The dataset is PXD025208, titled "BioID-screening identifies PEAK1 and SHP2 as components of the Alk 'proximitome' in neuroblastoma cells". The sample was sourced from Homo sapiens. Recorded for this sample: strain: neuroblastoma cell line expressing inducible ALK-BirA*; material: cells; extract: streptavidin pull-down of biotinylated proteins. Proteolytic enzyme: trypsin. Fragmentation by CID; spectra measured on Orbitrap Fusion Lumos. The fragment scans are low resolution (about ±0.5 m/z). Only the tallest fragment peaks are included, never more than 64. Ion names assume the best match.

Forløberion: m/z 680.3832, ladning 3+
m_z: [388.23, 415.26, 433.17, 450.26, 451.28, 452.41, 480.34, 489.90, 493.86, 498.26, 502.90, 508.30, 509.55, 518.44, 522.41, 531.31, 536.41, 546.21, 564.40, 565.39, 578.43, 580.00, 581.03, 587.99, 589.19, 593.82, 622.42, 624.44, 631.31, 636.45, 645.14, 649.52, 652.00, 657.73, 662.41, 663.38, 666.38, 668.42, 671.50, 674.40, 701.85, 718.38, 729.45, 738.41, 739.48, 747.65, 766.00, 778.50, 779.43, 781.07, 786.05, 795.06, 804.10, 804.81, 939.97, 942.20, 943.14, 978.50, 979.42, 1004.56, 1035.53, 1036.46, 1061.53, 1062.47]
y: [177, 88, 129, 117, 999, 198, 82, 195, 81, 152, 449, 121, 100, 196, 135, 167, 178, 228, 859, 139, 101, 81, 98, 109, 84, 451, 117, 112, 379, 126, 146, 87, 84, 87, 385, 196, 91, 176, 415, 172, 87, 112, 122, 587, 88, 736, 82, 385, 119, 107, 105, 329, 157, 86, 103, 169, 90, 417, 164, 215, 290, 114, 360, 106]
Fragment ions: {"y1": 451.28, "y2": 564.40, "y4": 778.50, "y6": 1004.56, "y6^2": 502.90, "y7": 1061.53, "y7^2": 531.31, "y8^2": 747.65, "y9^2": 804.10, "y11^3": 593.82, "b4": 433.17, "b5": 546.21, "b6": 978.50, "b6^2": 489.90, "b7": 1035.53, "b7^2": 518.44, "b9^2": 631.31, "b11^2": 738.41, "b12^2": 795.06, "y3-17": 662.41, "precursor-18^3": 674.40, "y1 isotope": 452.41, "y2 isotope": 565.39, "y3-17 isotope": 663.38, "y4 isotope": 779.43, "b6 isotope": 979.42, "b7 isotope": 1036.46, "y7 isotope": 1062.47}
Top candidate: MEGDLK[TMTpro]GPEVDIK[TMTpro]
Certainty: 0.99
Chemical formula: C77[13C]14H153N17[15N]4O28S
Calculated mass: 2038.1266 Da
Matched intensity: 68%
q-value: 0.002
Source protein: Neuroblast differentiation-associated protein AHNAK (AHNAK, Q09666)
Protein's organism: Homo sapiens
Order taken from the database: M1-E2, G3-D4, P8-E9, V10-D11